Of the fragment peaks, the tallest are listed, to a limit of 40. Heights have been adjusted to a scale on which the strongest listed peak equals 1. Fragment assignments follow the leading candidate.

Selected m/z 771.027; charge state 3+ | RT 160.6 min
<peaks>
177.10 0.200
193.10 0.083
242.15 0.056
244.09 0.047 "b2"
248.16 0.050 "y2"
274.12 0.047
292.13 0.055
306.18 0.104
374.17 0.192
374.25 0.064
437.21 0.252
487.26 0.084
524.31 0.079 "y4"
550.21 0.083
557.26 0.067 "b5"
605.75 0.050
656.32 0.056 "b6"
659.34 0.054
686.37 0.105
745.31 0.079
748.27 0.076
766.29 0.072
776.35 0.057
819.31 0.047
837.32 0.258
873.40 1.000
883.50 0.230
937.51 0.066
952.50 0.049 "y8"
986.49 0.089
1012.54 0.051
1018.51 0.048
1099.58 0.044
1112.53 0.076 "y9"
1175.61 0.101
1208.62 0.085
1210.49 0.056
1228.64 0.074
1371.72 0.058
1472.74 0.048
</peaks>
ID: NEELAVVGGGDSAC[Carbamidomethyl]EEAVYLTK - 90%
PTMs: carbamidomethylation on C14
Molecular formula: C97H155N25O38S
Theoretical neutral mass: 2310.0686 Da
Bonds covered: 7 of 21
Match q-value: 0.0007
Order not fixed by the main ion series: N1-E2, E3-A5, V7-A13, E15-V18, Y19-L20, T21-K22

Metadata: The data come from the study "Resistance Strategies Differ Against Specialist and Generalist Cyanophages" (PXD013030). Experimental condition: organism: Synechococcus; treatment: cyanophage infection. The protein sample was treated with trypsin for digestion. Mass spectrometer: Q Exactive. Fragmentation method: HCD.